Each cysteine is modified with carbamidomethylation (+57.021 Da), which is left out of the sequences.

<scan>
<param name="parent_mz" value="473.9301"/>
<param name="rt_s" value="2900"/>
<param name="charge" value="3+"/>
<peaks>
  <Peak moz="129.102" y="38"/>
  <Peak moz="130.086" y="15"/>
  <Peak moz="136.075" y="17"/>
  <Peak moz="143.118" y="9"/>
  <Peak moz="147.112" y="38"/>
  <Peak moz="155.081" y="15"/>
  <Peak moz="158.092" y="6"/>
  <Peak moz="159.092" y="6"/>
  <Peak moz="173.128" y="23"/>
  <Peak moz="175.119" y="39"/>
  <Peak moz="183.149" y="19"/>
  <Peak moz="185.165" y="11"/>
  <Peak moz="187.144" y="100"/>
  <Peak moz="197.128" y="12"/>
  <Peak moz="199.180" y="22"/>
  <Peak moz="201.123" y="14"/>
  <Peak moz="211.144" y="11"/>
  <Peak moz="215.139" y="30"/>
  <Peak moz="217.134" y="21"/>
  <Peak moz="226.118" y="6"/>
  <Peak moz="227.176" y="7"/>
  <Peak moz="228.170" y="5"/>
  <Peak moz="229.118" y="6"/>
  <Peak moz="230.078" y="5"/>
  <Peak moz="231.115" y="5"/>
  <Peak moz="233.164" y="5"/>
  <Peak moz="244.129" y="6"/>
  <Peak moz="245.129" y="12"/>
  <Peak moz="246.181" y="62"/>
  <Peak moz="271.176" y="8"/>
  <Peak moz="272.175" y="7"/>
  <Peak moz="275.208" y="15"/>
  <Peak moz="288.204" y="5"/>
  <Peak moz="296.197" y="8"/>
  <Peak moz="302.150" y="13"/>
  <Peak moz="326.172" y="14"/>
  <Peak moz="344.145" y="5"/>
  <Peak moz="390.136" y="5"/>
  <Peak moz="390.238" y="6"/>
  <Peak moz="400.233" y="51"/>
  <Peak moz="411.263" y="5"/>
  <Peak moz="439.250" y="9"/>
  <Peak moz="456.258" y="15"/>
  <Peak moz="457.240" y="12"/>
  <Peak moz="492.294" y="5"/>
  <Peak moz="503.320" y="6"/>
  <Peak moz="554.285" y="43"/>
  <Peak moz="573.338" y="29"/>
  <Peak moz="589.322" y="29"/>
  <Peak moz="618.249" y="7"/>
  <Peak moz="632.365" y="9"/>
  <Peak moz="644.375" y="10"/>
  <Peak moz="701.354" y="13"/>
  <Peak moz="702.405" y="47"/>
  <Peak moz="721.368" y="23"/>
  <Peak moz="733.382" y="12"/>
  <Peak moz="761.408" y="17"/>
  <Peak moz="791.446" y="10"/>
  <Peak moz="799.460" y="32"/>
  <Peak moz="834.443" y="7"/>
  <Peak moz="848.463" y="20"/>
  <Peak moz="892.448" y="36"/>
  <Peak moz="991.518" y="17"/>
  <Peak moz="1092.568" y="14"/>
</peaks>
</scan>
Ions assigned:
y1-H2O 129.102
y1-NH3 130.086
y1 147.112
a2 187.144
b2-H2O 197.128
b2 215.139
y2 275.208
int. MEE 390.136
y3 390.238
b4-H2O 411.263
y4 503.320
y5 632.365
y6 761.408
y7 892.448
y8 991.518
y9 1092.568
Likeliest peptide: TLITVMEELDKK, 99%
Molecular formula: C62H110N14O21S | Explained intensity: 32% | Bonds covered: 10 of 11 | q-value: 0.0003 | Observed mass: 1418.768 Da | Order not shown by the fragments: T1-L2

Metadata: Sample details: organism: Dichocoenia stokesii; material: coral nubbin (tissue with skeleton). The protease here was trypsin. Mass spectrometer: Orbitrap Fusion Lumos.